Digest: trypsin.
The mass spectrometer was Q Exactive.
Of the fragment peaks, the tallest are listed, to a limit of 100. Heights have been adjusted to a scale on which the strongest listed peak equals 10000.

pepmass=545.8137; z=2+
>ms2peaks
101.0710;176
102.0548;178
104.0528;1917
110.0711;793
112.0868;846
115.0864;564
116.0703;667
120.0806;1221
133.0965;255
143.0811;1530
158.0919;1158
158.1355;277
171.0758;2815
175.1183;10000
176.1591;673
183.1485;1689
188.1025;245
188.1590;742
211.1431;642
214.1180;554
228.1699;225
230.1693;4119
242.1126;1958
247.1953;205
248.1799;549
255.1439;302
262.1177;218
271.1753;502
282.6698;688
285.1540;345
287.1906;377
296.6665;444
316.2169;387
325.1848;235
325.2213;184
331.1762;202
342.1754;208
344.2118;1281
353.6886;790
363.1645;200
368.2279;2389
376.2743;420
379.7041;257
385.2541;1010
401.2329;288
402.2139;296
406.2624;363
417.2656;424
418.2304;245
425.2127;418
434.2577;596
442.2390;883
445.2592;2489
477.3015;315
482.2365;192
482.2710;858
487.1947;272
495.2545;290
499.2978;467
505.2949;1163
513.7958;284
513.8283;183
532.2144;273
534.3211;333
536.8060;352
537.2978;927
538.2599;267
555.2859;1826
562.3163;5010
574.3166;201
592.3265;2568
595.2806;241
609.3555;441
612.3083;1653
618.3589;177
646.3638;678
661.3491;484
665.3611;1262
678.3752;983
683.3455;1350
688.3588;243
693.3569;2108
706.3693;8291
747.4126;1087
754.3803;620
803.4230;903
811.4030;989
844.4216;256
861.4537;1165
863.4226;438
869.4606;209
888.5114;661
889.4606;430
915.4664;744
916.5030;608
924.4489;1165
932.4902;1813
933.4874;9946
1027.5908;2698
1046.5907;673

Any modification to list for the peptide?
Yes, namely a TMT 6/10/11-plex tag on the N-terminus.

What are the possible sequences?
(tmt)-NTFNPIR (high, 99%)

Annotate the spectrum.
[(175.12, "y1"), (706.37, "b4"), (230.17, "cleaved tag"), (592.33, "b3"), (445.26, "b2"), (368.23, "y3-NH3"), (344.21, "b1"), (120.08, "immonium F"), (158.09, "y1-NH3"), (747.41, "y6"), (385.25, "y3"), (678.38, "a4"), (537.30, "precursor-NH3^2"), (803.42, "b5"), (482.27, "y4-NH3"), (112.09, "immonium R-NH3"), (646.36, "y5"), (888.51, "a6"), (916.50, "b6"), (271.18, "y2-NH3"), (499.30, "y4"), (417.27, "a2"), (316.22, "a1"), (536.81, "precursor-H2O^2"), (688.36, "b4-H2O"), (325.18, "int(NPI)"), (574.32, "b3-H2O"), (363.16, "int(TFN)")]

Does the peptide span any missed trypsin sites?
None present.

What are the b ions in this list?
b1, b2, b3, b4, b5 and b6.

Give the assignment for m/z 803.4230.
m/z 803.4230 is assigned as b5, that is, the first 5 residues (NTFNP), charge 1+.